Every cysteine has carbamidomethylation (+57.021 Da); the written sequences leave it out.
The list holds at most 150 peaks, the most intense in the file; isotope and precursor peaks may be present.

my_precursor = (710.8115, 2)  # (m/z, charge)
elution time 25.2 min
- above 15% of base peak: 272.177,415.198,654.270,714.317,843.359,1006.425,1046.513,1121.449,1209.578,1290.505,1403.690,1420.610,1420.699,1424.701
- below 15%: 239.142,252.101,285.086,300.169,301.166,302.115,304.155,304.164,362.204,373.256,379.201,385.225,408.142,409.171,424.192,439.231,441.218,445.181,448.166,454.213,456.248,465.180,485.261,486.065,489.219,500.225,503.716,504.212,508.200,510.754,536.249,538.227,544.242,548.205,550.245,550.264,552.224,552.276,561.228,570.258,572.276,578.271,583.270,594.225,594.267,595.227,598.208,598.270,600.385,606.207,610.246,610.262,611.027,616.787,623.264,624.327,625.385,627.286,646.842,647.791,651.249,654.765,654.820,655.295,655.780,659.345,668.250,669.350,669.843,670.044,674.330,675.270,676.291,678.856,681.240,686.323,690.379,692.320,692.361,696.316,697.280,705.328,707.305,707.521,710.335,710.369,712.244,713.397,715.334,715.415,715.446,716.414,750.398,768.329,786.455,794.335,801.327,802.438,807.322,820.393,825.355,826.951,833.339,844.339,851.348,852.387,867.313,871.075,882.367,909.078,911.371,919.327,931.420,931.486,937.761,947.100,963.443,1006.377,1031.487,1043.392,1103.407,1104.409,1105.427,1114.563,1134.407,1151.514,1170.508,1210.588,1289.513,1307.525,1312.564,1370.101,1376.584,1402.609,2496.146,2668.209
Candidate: IWDYESGEHER
Posterior probability: 0.99
Close rivals: none in contention
Monoisotopic mass: 1419.6055 Da | Matched intensity: 53%
Marked peaks:
272.177 → a2
300.169 → b2
302.115 → WD internal
304.164 → y2
408.142 → DYE internal
415.198 → b3
424.192 → y3-NH3
441.218 → y3
465.180 → WDY internal
503.716 → y8²⁺
552.224 → y9-H2O²⁺
561.228 → y9²⁺
570.258 → y4
594.225 → WDYE internal
610.262 → y5-NH3
627.286 → y5
654.270 → y10²⁺
696.316 → y6-H2O
707.305 → b5
714.317 → y6
794.335 → b6
825.355 → y7-H2O
833.339 → b7-H2O
843.359 → y7
851.348 → b7
1006.425 → y8
1104.409 → y9-NH3
1121.449 → y9
1289.513 → y10-H2O
1290.505 → y10-NH3
1307.525 → y10
1420.610 → p

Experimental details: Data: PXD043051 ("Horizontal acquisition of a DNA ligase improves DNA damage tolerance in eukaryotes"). organism=Adineta vaga. Recorded for this sample: material: whole animal soluble protein extract. Digestion was done with trypsin. The instrument in this experiment was timsTOF Pro.